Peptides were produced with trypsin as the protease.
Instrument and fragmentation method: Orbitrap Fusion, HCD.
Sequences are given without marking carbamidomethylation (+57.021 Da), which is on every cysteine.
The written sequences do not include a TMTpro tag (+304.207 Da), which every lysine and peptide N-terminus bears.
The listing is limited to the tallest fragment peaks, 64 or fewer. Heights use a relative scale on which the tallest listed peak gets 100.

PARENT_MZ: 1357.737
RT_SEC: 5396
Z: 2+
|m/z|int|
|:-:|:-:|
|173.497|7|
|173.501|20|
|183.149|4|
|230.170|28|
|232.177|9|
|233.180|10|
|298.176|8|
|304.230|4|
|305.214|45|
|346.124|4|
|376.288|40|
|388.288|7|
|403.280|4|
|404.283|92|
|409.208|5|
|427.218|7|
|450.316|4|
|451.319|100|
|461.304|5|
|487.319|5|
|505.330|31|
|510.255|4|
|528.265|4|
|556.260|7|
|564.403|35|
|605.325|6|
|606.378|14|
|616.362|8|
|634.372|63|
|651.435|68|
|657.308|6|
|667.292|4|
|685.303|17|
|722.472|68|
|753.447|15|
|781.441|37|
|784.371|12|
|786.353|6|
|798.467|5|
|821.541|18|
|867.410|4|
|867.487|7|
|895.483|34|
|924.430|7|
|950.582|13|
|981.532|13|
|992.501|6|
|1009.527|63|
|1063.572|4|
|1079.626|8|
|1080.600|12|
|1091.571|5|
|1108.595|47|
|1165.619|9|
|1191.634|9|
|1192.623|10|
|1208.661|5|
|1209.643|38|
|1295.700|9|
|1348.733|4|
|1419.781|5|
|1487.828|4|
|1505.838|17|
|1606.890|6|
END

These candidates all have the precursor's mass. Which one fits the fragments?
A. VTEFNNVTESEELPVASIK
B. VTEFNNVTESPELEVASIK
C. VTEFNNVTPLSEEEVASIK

C, VTEFNNVTPLSEEEVASIK. b and y ions matched in the spectrum: 15 for A, 16 for B and 20 for C.

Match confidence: 99%
Ions assigned: 451.32 is y(1); 564.40 is y(2); 651.44 is y(3); 722.47 is y(4); 821.54 is y(5); 950.58 is y(6); 1079.63 is y(7); 1208.66 is y(8); 1295.70 is y(9); 1505.84 is y(11); 1606.89 is y(12); 404.28 is b(1); 505.33 is b(2); 634.37 is b(3); 781.44 is b(4); 895.48 is b(5); 1009.53 is b(6); 1108.60 is b(7); 1209.64 is b(8); 1419.78 is b(10); 1487.83 is y(11)-H2O; 487.32 is b(2)-H2O; 616.36 is b(3)-H2O; 992.50 is b(6)-NH3; 1091.57 is b(7)-NH3; 1191.63 is b(8)-H2O; 1192.62 is b(8)-NH3; 376.29 is a(1); 606.38 is a(3); 753.45 is a(4); 867.49 is a(5); 981.53 is a(6); 1080.60 is a(7); 1348.73 is precursor-H2O++; 298.18 is VTP internal; 346.12 is SEE internal; 427.22 is PLSE internal; 556.26 is PLSEE internal; 685.30 is PLSEEE internal; 305.21 is cleaved tag